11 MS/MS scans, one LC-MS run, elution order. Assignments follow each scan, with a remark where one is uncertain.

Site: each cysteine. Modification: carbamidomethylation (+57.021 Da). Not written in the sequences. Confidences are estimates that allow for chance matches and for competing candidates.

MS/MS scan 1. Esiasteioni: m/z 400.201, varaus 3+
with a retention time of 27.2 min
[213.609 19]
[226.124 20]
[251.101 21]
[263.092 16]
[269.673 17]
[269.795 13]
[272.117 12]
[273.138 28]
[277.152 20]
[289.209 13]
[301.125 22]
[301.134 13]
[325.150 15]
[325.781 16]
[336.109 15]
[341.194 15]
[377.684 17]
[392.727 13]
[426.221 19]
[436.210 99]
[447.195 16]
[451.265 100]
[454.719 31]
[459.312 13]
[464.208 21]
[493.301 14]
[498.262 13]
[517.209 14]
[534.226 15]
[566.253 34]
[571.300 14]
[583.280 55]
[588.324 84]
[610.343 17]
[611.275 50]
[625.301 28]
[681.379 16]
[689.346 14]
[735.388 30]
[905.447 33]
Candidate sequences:
1) RCFFHYIR (90%)
Formula: C56H79N17O11S
Matched intensity: 47%
Bond coverage: 3 of 7
Protein match: ATP-dependent protease subunit (CCNA_01522, A0A0H3C7K1)
Position in protein: 173-180
Species: Caulobacter vibrioides
Precursor neutral mass: 1197.581 Da
Stretches of unproven order: R1-F3, Y6-R8
Peak assignments: 451.265 (y3), 588.324 (y4), 735.388 (y5), 464.208 (b3), 611.275 (b4), 571.300 (y4-NH3), 447.195 (b6-H2O²⁺), 436.210 (a3), 583.280 (a4), 277.152 (internal-YI)

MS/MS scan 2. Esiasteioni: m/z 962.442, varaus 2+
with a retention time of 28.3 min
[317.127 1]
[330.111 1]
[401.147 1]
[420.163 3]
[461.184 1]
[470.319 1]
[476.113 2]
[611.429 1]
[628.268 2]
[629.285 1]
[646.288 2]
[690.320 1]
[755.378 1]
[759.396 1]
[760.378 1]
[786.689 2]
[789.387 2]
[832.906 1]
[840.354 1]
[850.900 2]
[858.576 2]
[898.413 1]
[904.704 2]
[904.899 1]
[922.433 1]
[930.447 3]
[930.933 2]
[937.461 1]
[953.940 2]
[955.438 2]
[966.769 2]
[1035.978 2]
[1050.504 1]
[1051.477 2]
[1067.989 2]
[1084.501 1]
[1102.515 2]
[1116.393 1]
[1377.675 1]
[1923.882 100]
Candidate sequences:
1) EMSAQVLDNM[Oxidation]DIEKER (60%)
Precursor neutral mass: 1922.869 Da
Peak assignments: 1050.504 (y8), 1377.675 (y11), 646.288 (b6), 330.111 (b3-H2O), 401.147 (b4-H2O), 628.268 (b6-H2O), 930.447 (precursor-CH4SO²⁺), 953.940 (precursor-NH3²⁺), 1923.882 (precursor)

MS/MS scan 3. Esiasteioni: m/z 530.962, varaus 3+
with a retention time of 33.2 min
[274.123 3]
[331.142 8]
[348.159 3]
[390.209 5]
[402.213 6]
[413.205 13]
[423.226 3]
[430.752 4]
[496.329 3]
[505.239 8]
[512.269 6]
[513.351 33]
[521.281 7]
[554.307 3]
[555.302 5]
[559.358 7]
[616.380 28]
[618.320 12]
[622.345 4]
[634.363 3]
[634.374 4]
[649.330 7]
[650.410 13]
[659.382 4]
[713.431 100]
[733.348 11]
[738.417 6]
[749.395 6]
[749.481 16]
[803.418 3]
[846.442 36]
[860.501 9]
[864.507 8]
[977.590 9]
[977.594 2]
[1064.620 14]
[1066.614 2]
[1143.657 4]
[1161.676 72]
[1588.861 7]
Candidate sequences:
1) LCGVPSLDVHPLKR (99%)
Formula: C70H119N21O19S
Matched intensity: 43%
Bond coverage: 9 of 13
Protein match: Adenine deaminase (CCNA_03284, B8H3Z4)
Position in protein: 259-272
Species: Caulobacter vibrioides
Precursor neutral mass: 1589.864 Da
Stretches of unproven order: L1-C2, P11-R14
Peak assignments: 513.351 (y4), 650.410 (y5), 749.481 (y6), 864.507 (y7), 977.590 (y8), 1064.620 (y9), 1161.676 (y10), 659.382 (y12²⁺), 274.123 (b2), 331.142 (b3), 496.329 (y4-NH3), 1143.657 (y10-H2O), 413.205 (internal-PSLD), 512.269 (internal-PSLDV), 649.330 (internal-PSLDVH)
Likely also present: TLLDIDNTR, charge 2, m/z 530.78; its peaks: 390.209 (y3), 505.239 (y4), 618.320 (y5), 733.348 (y6)

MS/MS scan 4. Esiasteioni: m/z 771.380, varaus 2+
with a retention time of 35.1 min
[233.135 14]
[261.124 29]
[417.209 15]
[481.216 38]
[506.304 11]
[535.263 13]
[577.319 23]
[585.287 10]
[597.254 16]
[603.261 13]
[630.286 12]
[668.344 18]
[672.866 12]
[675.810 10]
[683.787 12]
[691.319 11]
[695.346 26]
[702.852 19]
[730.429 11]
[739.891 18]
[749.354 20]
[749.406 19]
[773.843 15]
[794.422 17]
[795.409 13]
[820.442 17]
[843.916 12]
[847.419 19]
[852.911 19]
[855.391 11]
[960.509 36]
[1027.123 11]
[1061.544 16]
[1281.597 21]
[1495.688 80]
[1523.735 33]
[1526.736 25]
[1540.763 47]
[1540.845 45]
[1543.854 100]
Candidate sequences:
1) M[Oxidation]IGYTLVGSNDLDK (90%)
Formula: C66H108N16O24S
Matched intensity: 23%
Bond coverage: 6 of 13
Protein match: Glyoxalase family protein (CCNA_01038, A0A0H3C765)
Position in protein: 1-14
Species: Caulobacter vibrioides
Precursor neutral mass: 1540.745 Da
Stretches of unproven order: M1-I2, G3-Y4, S9-K14
Peak assignments: 691.319 (y6), 847.419 (y8), 960.509 (y9), 1061.544 (y10), 261.124 (b2), 481.216 (b4), 695.346 (b6), 794.422 (b7), 233.135 (a2)

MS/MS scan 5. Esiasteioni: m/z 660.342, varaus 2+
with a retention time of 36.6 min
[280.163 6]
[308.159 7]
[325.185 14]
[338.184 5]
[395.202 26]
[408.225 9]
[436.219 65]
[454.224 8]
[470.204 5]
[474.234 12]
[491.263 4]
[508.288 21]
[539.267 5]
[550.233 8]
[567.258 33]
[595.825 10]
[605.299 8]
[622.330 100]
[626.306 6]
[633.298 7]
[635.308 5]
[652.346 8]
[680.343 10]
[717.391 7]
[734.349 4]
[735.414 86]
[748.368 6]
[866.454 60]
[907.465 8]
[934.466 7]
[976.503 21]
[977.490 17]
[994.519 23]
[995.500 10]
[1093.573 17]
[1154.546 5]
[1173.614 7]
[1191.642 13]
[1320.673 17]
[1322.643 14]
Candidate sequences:
1) EPVQMINLGYR (99%)
Formula: C58H94N16O17S
Matched intensity: 75%
Bond coverage: 9 of 10
Protein match: TonB-dependent receptor (CCNA_00858, A0A0H3C6P3)
Position in protein: 657-667
Species: Caulobacter vibrioides
Precursor neutral mass: 1318.669 Da
Stretches of unproven order: Y10-R11
Peak assignments: 338.184 (y2), 395.202 (y3), 508.288 (y4), 622.330 (y5), 735.414 (y6), 866.454 (y7), 994.519 (y8), 1093.573 (y9), 595.825 (y10²⁺), 454.224 (b4), 491.263 (y4-NH3), 605.299 (y5-NH3), 977.490 (y8-NH3), 1173.614 (y10-NH3), 308.159 (b3-H2O), 436.219 (b4-H2O), 567.258 (b5-H2O), 680.343 (b6-H2O), 907.465 (b8-H2O), 325.185 (internal-PVQ)

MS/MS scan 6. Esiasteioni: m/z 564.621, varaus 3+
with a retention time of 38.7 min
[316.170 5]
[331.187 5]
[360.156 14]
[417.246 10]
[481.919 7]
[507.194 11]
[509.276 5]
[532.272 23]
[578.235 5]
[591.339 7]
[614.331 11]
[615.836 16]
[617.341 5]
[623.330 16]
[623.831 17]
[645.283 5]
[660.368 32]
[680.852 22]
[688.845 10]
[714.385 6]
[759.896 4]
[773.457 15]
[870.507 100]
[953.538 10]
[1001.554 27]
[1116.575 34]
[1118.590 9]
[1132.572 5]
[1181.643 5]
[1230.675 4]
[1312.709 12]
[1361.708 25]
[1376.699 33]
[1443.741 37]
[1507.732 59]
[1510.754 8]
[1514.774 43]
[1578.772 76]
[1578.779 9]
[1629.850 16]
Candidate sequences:
1) IAMMLDM[Oxidation]PLKDIER (95%)
Formula: C72H126N18O22S3
Matched intensity: 70%
Bond coverage: 11 of 13
Protein match: DNA-directed RNA polymerase subunit beta' (rpoC, Q9AAU1)
Position in protein: 125-138
Species: Caulobacter vibrioides
Precursor neutral mass: 1690.841 Da
Stretches of unproven order: I12-R14
Peak assignments: 417.246 (y3), 532.272 (y4), 660.368 (y5), 773.457 (y6), 870.507 (y7), 509.276 (y8²⁺), 1132.572 (y9), 623.330 (y10²⁺), 1376.699 (y11), 688.845 (y11²⁺), 1507.732 (y12), 1578.772 (y13), 316.170 (b3), 953.538 (y8-CH4SO), 614.331 (y10-H2O²⁺), 1443.741 (y12-CH4SO), 1514.774 (y13-CH4SO), 360.156 (internal-MLD), 507.194 (internal-MLDM[Oxidation]), 623.831 (y10²⁺ M+1)

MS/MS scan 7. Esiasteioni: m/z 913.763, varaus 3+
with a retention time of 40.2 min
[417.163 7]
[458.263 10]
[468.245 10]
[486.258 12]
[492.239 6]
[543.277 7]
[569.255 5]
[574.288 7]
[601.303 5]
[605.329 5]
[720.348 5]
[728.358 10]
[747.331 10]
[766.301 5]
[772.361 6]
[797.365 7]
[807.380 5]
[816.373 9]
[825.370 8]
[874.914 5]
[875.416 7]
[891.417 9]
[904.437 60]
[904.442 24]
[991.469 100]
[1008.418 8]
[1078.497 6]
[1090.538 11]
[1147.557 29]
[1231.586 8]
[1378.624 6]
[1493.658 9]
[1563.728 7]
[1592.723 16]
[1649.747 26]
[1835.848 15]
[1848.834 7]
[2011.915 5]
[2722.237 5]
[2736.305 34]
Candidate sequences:
1) AVDSLGGQYWTAEDVGVSPSDLESTR (99%)
Formula: C117H179N31O45
Matched intensity: 73%
Bond coverage: 14 of 25
Protein match: Glutamate dehydrogenase/leucine dehydrogenase (CCNA_02164, A0A0H3CBC2)
Position in protein: 102-127
Species: Caulobacter vibrioides
Precursor neutral mass: 2738.267 Da
Stretches of unproven order: A1-L5, G7-Q8, W10-E13, E23-R26
Peak assignments: 492.239 (y4), 605.329 (y5), 720.348 (y6), 807.380 (y7), 904.437 (y8), 991.469 (y9), 1090.538 (y10), 1147.557 (y11), 574.288 (y11²⁺), 1848.834 (y17), 2011.915 (y18), 486.258 (b5), 543.277 (b6), 728.358 (b8), 891.417 (b9), 1378.624 (b13), 1493.658 (b14), 1592.723 (b15), 1649.747 (b16), 1835.848 (b18), 772.361 (y15-H2O²⁺), 468.245 (b5-H2O), 1231.586 (b12-H2O), 458.263 (a5), 417.163 (internal-TAED)

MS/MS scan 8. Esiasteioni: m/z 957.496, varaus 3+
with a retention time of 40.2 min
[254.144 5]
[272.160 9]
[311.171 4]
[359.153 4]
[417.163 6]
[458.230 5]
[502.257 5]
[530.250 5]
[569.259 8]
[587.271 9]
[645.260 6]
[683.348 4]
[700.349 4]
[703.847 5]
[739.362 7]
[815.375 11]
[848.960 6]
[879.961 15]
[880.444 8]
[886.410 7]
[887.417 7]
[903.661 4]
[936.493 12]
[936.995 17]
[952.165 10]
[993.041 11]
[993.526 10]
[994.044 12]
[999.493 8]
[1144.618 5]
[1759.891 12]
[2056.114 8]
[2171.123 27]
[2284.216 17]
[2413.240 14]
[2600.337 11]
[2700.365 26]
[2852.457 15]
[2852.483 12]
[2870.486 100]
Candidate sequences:
1) AVTGEELDAILPLAAGGPVHM[Oxidation]HVAEQTK (90%)
Formula: C125H204N34O41S
Matched intensity: 73%
Bond coverage: 11 of 27
Protein match: N-formimino-L-glutamate deiminase (CCNA_01012, A0A0H3C6Y1)
Position in protein: 219-246
Species: Caulobacter vibrioides
Precursor neutral mass: 2869.466 Da
Stretches of unproven order: A1-V2, G4-E5, P12-A14, G16-K28
Peak assignments: 703.847 (y13²⁺), 739.362 (y14²⁺), 879.961 (y17²⁺), 936.493 (y18²⁺), 993.041 (y19²⁺), 2056.114 (y20), 2171.123 (y21), 2284.216 (y22), 2413.240 (y23), 2700.365 (y26), 272.160 (b3), 458.230 (b5), 587.271 (b6), 700.349 (b7), 815.375 (b8), 886.410 (b9), 999.493 (b10), 311.171 (b4-H2O), 569.259 (b6-H2O), 2870.486 (precursor), 359.153 (internal-EQT), 417.163 (internal-TGEE), 887.417 (b9 M+1), 936.995 (y18²⁺ M+1)

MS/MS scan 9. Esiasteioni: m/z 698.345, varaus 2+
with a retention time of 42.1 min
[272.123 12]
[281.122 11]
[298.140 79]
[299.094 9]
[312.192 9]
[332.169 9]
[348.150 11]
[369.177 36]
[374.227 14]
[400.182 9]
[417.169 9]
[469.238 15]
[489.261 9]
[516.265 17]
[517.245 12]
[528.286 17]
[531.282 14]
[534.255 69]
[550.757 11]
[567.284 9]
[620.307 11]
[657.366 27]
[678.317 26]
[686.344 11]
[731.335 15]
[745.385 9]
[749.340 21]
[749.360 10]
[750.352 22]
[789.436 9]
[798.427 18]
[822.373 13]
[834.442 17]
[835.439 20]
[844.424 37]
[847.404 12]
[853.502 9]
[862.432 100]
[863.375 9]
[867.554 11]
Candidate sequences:
1) TGSATLM[Oxidation]ALPAEAF (90%)
Formula: C61H98N14O21S
Matched intensity: 58%
Bond coverage: 4 of 13
Protein match: 3-methylmercaptopropionyl-CoA dehydrogenase (CCNA_00078, A0A0H3C3Q3)
Position in protein: 584-597
Species: Caulobacter vibrioides
Precursor neutral mass: 1394.675 Da
Stretches of unproven order: T1-L6, P10-F14
Peak assignments: 534.255 (y5), 531.282 (b6), 678.317 (b7), 749.340 (b8), 862.432 (b9), 348.150 (y3-H2O), 847.404 (y8-H2O), 400.182 (b5-H2O), 731.335 (b8-H2O), 844.424 (b9-H2O), 834.442 (a9), 272.123 (internal-AEA), 298.140 (internal-PAE), 369.177 (internal-PAEA)

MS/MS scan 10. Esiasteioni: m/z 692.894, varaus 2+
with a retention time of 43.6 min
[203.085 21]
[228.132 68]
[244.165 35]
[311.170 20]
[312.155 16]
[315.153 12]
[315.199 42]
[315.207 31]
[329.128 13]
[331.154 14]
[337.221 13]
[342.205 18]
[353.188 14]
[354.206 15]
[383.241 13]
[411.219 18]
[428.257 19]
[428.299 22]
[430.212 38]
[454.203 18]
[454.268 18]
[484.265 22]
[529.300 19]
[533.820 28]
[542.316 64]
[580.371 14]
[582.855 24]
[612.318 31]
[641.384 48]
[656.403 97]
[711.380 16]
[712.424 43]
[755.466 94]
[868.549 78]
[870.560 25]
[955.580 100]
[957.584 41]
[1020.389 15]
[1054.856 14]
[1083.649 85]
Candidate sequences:
1) MAVQSLVIDLAPK (99%)
Formula: C62H109N15O18S
Matched intensity: 56%
Bond coverage: 8 of 12
Protein match: CAAX amino terminal protease family (CCNA_02621, A0A0H3CB38)
Position in protein: 249-261
Species: Caulobacter vibrioides
Precursor neutral mass: 1383.773 Da
Stretches of unproven order: M1-A2, I8-L10, P12-K13
Peak assignments: 244.165 (y2), 315.199 (y3), 656.403 (y6), 755.466 (y7), 868.549 (y8), 955.580 (y9), 1083.649 (y10), 203.085 (b2), 430.212 (b4), 582.855 (y11-H2O²⁺), 612.318 (b6-H2O), 711.380 (b7-H2O), 228.132 (internal-VQ), 342.205 (internal-IDL)

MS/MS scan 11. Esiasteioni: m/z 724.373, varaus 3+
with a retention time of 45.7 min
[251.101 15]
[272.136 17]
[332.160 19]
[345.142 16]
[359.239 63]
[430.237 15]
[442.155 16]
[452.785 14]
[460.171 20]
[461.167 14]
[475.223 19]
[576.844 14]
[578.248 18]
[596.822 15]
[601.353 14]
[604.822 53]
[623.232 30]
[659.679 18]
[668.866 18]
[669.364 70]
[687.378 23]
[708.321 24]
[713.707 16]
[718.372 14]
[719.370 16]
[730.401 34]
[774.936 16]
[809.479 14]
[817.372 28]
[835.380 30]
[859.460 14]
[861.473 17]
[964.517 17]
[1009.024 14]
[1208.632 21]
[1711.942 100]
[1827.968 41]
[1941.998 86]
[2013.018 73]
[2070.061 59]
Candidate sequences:
1) TGADDYLVKPFSFEELLAR (99%)
Formula: C100H151N23O31
Matched intensity: 65%
Bond coverage: 11 of 18
Protein match: Two-component response regulator protein (CCNA_01351, A0A0H3C6A7)
Position in protein: 101-119
Species: Caulobacter vibrioides
Precursor neutral mass: 2170.097 Da
Stretches of unproven order: L7-V8, P10-F11, S12-F13, E14-L16, L17-R19
Peak assignments: 359.239 (y3), 730.401 (y6), 964.517 (y8), 1208.632 (y10), 604.822 (y10²⁺), 668.866 (y11²⁺), 774.936 (y13²⁺), 1711.942 (y14), 1941.998 (y16), 2013.018 (y17), 2070.061 (y18), 345.142 (b4), 460.171 (b5), 623.232 (b6), 835.380 (b8), 859.460 (y7-H2O), 430.237 (y7-H2O²⁺), 442.155 (b5-H2O), 817.372 (b8-H2O), 718.372 (precursor-H2O³⁺), 332.160 (internal-PFS)

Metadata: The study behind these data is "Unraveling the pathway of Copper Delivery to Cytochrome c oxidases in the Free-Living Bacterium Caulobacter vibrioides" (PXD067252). This one is from Caulobacter vibrioides NA1000. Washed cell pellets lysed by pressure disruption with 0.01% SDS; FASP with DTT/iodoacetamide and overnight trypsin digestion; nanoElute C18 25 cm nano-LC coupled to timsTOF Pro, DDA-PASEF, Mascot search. Experimental condition: strain: NA1000; material: whole cells. Proteins were subjected to digestion with trypsin. Instrument: timsTOF Pro.